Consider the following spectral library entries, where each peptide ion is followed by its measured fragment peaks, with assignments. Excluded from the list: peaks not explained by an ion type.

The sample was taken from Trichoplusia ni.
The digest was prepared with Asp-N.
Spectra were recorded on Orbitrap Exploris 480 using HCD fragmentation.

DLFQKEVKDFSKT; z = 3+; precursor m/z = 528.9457
mz:120.066 y:21 annotation:y1
mz:120.081 y:55 annotation:immonium F
mz:201.123 y:100 annotation:a2
mz:216.134 y:16 annotation:SK internal
mz:229.119 y:18 annotation:b2
mz:230.150 y:3 annotation:y2-H2O
mz:235.108 y:3 annotation:FS internal
mz:248.161 y:5 annotation:y2
mz:276.135 y:15 annotation:FQ internal
mz:335.191 y:3 annotation:y3
mz:412.730 y:3 annotation:y7++
mz:482.264 y:4 annotation:y4
mz:533.274 y:4 annotation:FQKE internal
mz:541.299 y:6 annotation:y9++
mz:579.276 y:3 annotation:y5-H2O
mz:596.326 y:6 annotation:y10-H2O++
mz:596.817 y:7 annotation:y10-NH3++
mz:632.340 y:4 annotation:b5
mz:678.863 y:8 annotation:y11++
mz:679.365 y:11 annotation:y11++ isotope
mz:725.384 y:6 annotation:y6
mz:743.375 y:3 annotation:b6-H2O
mz:761.384 y:7 annotation:b6
mz:824.457 y:3 annotation:y7
mz:860.451 y:4 annotation:b7
mz:953.498 y:5 annotation:y8
mz:1081.592 y:8 annotation:y9
Estimated confidence: secure, 99%

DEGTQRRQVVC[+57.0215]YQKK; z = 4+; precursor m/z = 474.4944
mz:129.102 y:98 annotation:y1-H2O
mz:130.087 y:18 annotation:y1-NH3
mz:133.043 y:25 annotation:immonium C(cam)
mz:136.076 y:51 annotation:immonium Y
mz:147.113 y:30 annotation:y1
mz:217.082 y:76 annotation:a2
mz:245.077 y:18 annotation:b2
mz:275.208 y:37 annotation:y2
mz:470.240 y:21 annotation:precursor-NH3++++
mz:535.775 y:21 annotation:b9++
mz:550.968 y:100 annotation:y13+++
mz:566.336 y:21 annotation:y4
mz:585.304 y:31 annotation:b10++
mz:593.983 y:38 annotation:y14+++
mz:726.361 y:27 annotation:y5
Estimated confidence: secure, 99%

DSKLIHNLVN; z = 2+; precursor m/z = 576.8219
mz:133.061 y:35 annotation:y1
mz:175.072 y:8 annotation:a2
mz:185.165 y:3 annotation:LV-CO internal
mz:200.139 y:6 annotation:NL-CO internal
mz:203.067 y:5 annotation:b2
mz:213.160 y:3 annotation:LV internal
mz:215.103 y:4 annotation:y2-NH3
mz:216.135 y:3 annotation:SK internal
mz:228.135 y:6 annotation:NL internal
mz:232.129 y:12 annotation:y2
mz:251.150 y:3 annotation:IH internal
mz:252.110 y:6 annotation:HN internal
mz:313.151 y:4 annotation:b3-H2O
mz:327.203 y:4 annotation:y3-H2O
mz:331.163 y:4 annotation:b3
mz:347.698 y:21 annotation:b6++
mz:364.235 y:2 annotation:LIH internal
mz:365.193 y:7 annotation:IHN internal
mz:395.714 y:6 annotation:b7-H2O++
mz:396.208 y:4 annotation:b7-NH3++
mz:404.720 y:100 annotation:b7++
mz:426.235 y:7 annotation:b4-H2O
mz:444.246 y:12 annotation:b4
mz:452.255 y:4 annotation:b8-H2O++
mz:461.262 y:22 annotation:b8++
mz:464.262 y:4 annotation:HNLV internal
mz:478.278 y:7 annotation:LIHN internal
mz:557.330 y:6 annotation:b5
mz:568.310 y:2 annotation:precursor-NH3++
mz:579.288 y:3 annotation:y5-NH3
mz:596.316 y:7 annotation:y5
mz:666.398 y:4 annotation:a6
mz:676.380 y:2 annotation:b6-H2O
mz:694.390 y:19 annotation:b6
mz:790.422 y:2 annotation:b7-H2O
mz:791.404 y:5 annotation:b7-NH3
mz:808.433 y:11 annotation:b7
mz:822.485 y:2 annotation:y7
mz:893.522 y:3 annotation:a8
mz:904.495 y:4 annotation:b8-NH3
mz:921.516 y:12 annotation:b8
mz:1020.583 y:4 annotation:b9
Estimated confidence: secure, 99%

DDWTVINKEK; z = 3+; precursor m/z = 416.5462
mz:129.102 y:37 annotation:y1-H2O
mz:130.087 y:8 annotation:y1-NH3
mz:147.113 y:11 annotation:y1
mz:159.092 y:100 annotation:immonium W
mz:203.066 y:37 annotation:a2
mz:213.050 y:6 annotation:b2-H2O
mz:231.061 y:17 annotation:b2
mz:258.145 y:13 annotation:y2-H2O
mz:276.156 y:8 annotation:y2
mz:316.193 y:6 annotation:y5++
mz:365.728 y:5 annotation:y6++
mz:372.189 y:8 annotation:NKE internal
mz:404.250 y:17 annotation:y3
mz:485.273 y:8 annotation:INKE internal
mz:500.286 y:6 annotation:y4-H2O
mz:500.777 y:7 annotation:y8-NH3++
mz:501.271 y:11 annotation:y4-NH3
mz:509.290 y:5 annotation:y8++
mz:518.294 y:39 annotation:y4
mz:614.352 y:5 annotation:y5-NH3
mz:631.377 y:67 annotation:y5
mz:730.446 y:28 annotation:y6
mz:831.495 y:26 annotation:y7
Estimated confidence: secure, 99%

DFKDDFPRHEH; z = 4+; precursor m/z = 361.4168
mz:120.081 y:100 annotation:immonium F
mz:156.077 y:35 annotation:y1
mz:225.783 y:6 annotation:y5+++
mz:235.108 y:19 annotation:a2
mz:254.162 y:9 annotation:PR internal
mz:267.109 y:5 annotation:y2-H2O
mz:274.807 y:5 annotation:y6+++
mz:285.122 y:4 annotation:y2
mz:338.169 y:44 annotation:y5++
mz:359.157 y:5 annotation:KDD internal
mz:391.220 y:6 annotation:PRH internal
mz:411.705 y:9 annotation:y6++
mz:469.218 y:6 annotation:y7++
mz:506.226 y:5 annotation:b4
mz:520.265 y:9 annotation:PRHE internal
mz:526.732 y:8 annotation:y8++
mz:621.255 y:8 annotation:b5
mz:675.334 y:9 annotation:y5
Estimated confidence: secure, 99%